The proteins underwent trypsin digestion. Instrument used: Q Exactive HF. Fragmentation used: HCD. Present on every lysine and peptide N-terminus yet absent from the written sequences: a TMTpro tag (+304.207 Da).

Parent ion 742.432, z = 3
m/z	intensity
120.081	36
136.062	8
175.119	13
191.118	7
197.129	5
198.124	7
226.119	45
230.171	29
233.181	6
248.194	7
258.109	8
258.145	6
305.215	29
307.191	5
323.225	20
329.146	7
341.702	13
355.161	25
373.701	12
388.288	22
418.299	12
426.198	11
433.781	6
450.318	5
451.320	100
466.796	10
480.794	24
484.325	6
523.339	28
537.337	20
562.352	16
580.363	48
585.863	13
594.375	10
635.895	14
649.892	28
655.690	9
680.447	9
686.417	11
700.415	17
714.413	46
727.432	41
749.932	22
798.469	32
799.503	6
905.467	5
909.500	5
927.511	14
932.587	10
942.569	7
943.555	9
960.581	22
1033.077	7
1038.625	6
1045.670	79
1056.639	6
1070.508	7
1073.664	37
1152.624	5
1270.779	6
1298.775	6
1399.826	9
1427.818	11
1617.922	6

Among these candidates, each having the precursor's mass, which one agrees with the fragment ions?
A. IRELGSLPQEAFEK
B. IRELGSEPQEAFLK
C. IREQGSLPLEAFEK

IRELGSLPQEAFEK, option A. Matched b and y ions: 17 for A, 4 for B and 11 for C.

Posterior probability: 99%
Interpreted peaks:
120.081  F immonium
198.124  internal PQ-CO
226.119  internal PQ
258.109  internal QE
258.145  internal LGS
305.215  cleaved tag
329.146  internal QEA
355.161  internal PQE
418.299  b1+
426.198  internal PQEA
451.320  y1+
480.794  b6++
537.337  b7++
562.352  y2-H2O+
580.363  y2+
585.863  b8++
649.892  b9++
686.417  b3-NH3+
714.413  b10++
727.432  y3+
749.932  b11++
798.469  y4+
799.503  b4-NH3+
909.500  y5-H2O+
927.511  y5+
932.587  a6+
942.569  b6-H2O+
943.555  b6-NH3+
960.581  b6+
1045.670  a7+
1056.639  b7-NH3+
1073.664  b7+
1152.624  y7+
1270.779  a9+
1298.775  b9+
1399.826  a10+
1427.818  b10+